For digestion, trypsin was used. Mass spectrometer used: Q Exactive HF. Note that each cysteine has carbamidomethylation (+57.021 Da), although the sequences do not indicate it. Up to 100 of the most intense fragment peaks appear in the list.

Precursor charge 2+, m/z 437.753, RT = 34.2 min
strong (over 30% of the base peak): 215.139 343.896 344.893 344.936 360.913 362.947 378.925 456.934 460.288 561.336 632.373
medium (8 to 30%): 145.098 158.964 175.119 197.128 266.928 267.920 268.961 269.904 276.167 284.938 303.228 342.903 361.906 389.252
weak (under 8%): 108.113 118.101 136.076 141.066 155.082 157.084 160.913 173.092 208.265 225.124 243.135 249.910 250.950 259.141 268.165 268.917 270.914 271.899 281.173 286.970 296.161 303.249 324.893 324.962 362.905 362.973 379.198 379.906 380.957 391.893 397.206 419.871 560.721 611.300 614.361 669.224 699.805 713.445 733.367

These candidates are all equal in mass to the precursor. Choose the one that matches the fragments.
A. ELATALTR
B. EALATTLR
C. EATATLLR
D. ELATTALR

Answer: A
Matches (b and y ions) = 8 for A, 4 for B, 1 for C and 6 for D.

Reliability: 99%
Peak labels: 175.119 (y1), 215.139 (a2), 225.124 (b2-H2O), 243.135 (b2), 259.141 (y2-NH3), 276.167 (y2), 281.173 (y5++), 296.161 (b3-H2O), 389.252 (y3), 397.206 (b4-H2O), 460.288 (y4), 561.336 (y5), 614.361 (y6-H2O), 632.373 (y6)